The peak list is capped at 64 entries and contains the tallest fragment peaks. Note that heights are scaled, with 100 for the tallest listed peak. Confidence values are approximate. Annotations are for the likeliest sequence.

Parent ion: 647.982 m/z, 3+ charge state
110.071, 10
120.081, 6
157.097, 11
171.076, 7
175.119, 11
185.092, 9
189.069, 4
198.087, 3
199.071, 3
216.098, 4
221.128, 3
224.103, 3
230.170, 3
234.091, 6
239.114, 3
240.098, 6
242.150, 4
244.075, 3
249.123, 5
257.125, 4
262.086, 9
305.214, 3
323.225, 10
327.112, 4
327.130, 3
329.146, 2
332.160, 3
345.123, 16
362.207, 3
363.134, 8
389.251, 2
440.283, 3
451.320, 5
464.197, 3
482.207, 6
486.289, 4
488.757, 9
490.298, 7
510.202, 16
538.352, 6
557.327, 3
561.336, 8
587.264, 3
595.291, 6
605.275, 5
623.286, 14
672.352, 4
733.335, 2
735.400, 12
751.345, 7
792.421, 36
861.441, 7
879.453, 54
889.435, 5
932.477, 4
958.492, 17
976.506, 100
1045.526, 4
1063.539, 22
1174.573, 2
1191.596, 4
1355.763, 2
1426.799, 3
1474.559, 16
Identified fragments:
175.12 y1
389.25 y3
490.30 y4
561.34 y5
735.40 y7
792.42 y8
879.45 y9
976.51 y10
488.76 y10^2+
1063.54 y11
1191.60 y12
262.09 b2
363.13 b3
510.20 b4
623.29 b5
751.35 b6
861.44 y9-H2O
958.49 y10-H2O
1045.53 y11-H2O
1174.57 y12-NH3
244.08 b2-H2O
345.12 b3-H2O
605.28 b5-H2O
733.34 b6-H2O
234.09 a2
482.21 a4
595.29 a5
157.10 int SP-CO
185.09 int SP
198.09 int QS-H2O
216.10 int QS
221.13 int TF-CO
242.15 int LQ
249.12 int TF
257.13 int QQ
329.15 int SPSG
362.21 int TFL
120.08 immonium F
First choice: C[Carbamidomethyl]TTFLQQSPSGSSATTLR
Match probability: 99%
Also possible: none found
Modified residues: carbamidomethylation on C1; Theoretical neutral mass: 1940.9262 Da; From protein: Microtubule-actin cross-linking factor 1 (Macf1, D3ZHV2); Position in protein: 1115-1132; Species: Rattus norvegicus; Precursor neutral mass: 1940.924 Da; Order not shown by the fragments: C1-T2, T16-L17

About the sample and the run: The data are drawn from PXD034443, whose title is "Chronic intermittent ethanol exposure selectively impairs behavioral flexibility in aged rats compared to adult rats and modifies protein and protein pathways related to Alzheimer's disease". Taxon: Rattus norvegicus. Conditions of this sample: material: hippocampus; time: young adult (8 weeks old at start); tmt mix: ethanol gavage and water gavage rats; fraction: 14. Proteins were cut into peptides with trypsin. Analysis was carried out on Q Exactive HF.